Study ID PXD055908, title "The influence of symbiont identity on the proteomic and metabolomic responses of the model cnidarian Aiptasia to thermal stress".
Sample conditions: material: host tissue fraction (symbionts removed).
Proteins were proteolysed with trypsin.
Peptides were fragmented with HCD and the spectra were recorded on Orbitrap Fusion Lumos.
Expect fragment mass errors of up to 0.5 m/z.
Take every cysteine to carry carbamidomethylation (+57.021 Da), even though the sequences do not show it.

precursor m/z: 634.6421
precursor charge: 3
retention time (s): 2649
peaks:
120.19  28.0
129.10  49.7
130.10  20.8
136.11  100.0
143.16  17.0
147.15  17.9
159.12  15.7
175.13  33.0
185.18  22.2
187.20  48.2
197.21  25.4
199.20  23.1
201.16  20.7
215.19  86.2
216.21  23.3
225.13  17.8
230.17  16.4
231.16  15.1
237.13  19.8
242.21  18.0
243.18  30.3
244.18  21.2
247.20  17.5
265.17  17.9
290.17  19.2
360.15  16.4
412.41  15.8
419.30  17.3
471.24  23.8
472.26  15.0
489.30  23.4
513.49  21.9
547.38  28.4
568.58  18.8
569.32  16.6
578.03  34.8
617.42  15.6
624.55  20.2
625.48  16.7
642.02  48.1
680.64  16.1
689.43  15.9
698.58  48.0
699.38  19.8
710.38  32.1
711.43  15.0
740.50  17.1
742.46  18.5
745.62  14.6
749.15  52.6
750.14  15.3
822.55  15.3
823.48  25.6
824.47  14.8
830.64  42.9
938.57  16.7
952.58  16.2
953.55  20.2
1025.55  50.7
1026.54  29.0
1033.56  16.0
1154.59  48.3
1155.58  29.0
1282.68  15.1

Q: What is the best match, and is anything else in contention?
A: ELYTLQESDLYKEDR
Chance of being right: 0.99

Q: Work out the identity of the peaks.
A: y1+ = 175.13 | y2+ = 290.17 | y3+ = 419.30 | y4+ = 547.38 | y5+ = 710.38 | y6+ = 823.48 | y6++ = 412.41 | y7+ = 938.57 | y8+ = 1025.55 | y8++ = 513.49 | y9+ = 1154.59 | y9++ = 578.03 | y10+ = 1282.68 | y10++ = 642.02 | y11++ = 698.58 | y12++ = 749.15 | y13++ = 830.64 | b2+ = 243.18 | b12++ = 742.46 | y11-H2O++ = 689.43 | b2-H2O+ = 225.13 | b4-H2O+ = 489.30 | a2+ = 215.19 | imm. Y = 136.11 | y5+ isotope = 711.43 | y6+ isotope = 824.47 | y8+ isotope = 1026.54 | y9+ isotope = 1155.58

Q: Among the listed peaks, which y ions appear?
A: y1, y2, y3, y4, y5, y6, y7, y8, y9, y10, y11, y12 and y13.

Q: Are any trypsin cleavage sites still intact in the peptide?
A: 1, after K12.